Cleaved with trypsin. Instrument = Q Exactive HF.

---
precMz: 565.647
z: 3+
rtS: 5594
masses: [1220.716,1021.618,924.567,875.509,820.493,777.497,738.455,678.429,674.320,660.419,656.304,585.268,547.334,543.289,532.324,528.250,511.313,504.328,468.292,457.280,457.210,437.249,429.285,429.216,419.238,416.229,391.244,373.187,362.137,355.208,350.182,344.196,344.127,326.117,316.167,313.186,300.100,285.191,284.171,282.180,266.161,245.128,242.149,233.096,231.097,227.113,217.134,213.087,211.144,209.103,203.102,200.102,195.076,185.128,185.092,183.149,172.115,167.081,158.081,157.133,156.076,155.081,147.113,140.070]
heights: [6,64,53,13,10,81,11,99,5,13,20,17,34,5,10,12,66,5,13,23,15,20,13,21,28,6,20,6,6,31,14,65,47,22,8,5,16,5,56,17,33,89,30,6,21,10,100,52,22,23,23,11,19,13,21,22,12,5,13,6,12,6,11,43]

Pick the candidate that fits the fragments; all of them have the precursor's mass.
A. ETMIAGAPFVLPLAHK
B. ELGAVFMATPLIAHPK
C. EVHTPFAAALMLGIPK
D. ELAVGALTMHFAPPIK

The answer is ETMIAGAPFVLPLAHK, option A. Totals of matched b and y ions: 13 for A, 2 for B, 2 for C and 1 for D.

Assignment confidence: 99%
Annotated peaks: y1 147.113, y2 284.171, y3 355.208, y4 468.292, y6 678.429, y7 777.497, y8 924.567, y9 1021.618, y9(2+) 511.313, y12 1220.716, b2 231.097, b3 362.137, b7 674.320, y2-H2O 266.161, b2-H2O 213.087, b3-H2O 344.127, b4-H2O 457.210, b5-H2O 528.250, b6-H2O 585.268, b7-H2O 656.304, a2 203.102, int(IA-CO) 157.133, int(LP-CO) 183.149, int(IA) 185.128, int(AGA) 200.102, int(AH) 209.103, int(LP) 211.144, int(PF-CO) 217.134, int(TM) 233.096, int(IAG) 242.149, int(PF) 245.128, int(PLA) 282.180, int(IAGA) 313.186, int(MIA) 316.167, int(PFV) 344.196, int(MIAG) 373.187, int(PLAH) 419.238, int(PFVL) 457.280